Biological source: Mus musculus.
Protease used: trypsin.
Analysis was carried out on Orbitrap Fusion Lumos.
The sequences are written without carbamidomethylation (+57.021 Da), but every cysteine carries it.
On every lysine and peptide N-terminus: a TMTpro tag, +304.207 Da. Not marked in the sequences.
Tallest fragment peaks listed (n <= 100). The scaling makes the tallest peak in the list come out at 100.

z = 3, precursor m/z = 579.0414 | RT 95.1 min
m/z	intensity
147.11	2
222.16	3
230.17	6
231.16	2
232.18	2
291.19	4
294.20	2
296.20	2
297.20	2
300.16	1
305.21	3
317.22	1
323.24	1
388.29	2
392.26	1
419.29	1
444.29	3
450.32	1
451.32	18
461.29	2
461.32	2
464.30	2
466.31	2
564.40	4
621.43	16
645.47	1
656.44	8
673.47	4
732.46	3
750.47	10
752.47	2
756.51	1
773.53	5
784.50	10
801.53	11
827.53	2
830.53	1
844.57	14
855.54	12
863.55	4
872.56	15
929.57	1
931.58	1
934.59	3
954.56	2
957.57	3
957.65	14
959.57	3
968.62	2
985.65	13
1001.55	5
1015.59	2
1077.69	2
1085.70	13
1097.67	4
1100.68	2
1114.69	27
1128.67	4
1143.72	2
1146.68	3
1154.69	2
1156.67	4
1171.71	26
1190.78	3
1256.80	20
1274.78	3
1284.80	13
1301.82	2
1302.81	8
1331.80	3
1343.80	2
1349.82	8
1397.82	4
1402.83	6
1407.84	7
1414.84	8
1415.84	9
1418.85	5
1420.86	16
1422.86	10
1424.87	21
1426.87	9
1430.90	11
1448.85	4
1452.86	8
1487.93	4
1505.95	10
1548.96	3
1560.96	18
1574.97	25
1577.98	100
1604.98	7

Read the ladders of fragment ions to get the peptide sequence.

Precursor record: m/z 579.0414 | charge 3+ | neutral mass 1734.102 Da.

Reading the y ions from the C-terminus, with water plus a proton (19.018) as the start:
y1 451.32: +432.30 = K(+304.21)
y2 564.40: +113.08 = L/I
y3 621.43: +57.03 = G
y4 750.47: +129.04 = E
y5 863.55: +113.08 = L/I
y6 934.59: +71.04 = A
Between the last y ion and the whole peptide (MH+): 800.52 = a gap, left open

Stepping through the b ions from the N-terminus, beginning from a proton (1.007):
b1 461.32: +460.31 = R with the terminal +304.21
b3 673.47: +212.15 = a gap that could be L/I + V
b4 801.53: +128.06 = Q
b5 872.56: +71.03 = A
b6 985.65: +113.09 = L/I
b7 1114.69: +129.04 = E
b8 1171.71: +57.02 = G
b9 1284.80: +113.09 = L/I
Remainder from the last b ion to MH+ minus water: 432.30 = K(+304.21)

Combined: R<212.15>QALEGLK. These steps give only the mass of each gap. Mass does not tell L from I, so L stands for either.

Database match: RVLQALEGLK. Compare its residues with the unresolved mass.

VL weighs 212.152, for the gap of 212.15.
Calculated mass 1734.101 Da; observed 1734.102 Da.

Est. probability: 0.99
Fragment matches: b1²⁺ 231.16, LEG internal 300.16, cleaved tag 305.21, b4-H2O²⁺ 392.26, y1 451.32, b1 461.32, y2 564.40, y3 621.43, a3 645.47, b3-NH3 656.44, b3 673.47, y4-H2O 732.46, y4 750.47, a4 773.53, b4-NH3 784.50, b4 801.53, a5 844.57, b5-NH3 855.54, y5 863.55, b5 872.56, y6 934.59, a6 957.65, b6-NH3 968.62, b6 985.65, b7-NH3 1097.67, b7 1114.69, a8 1143.72, b8-NH3 1154.69, b8 1171.71, y9-H2O 1256.80, b9 1284.80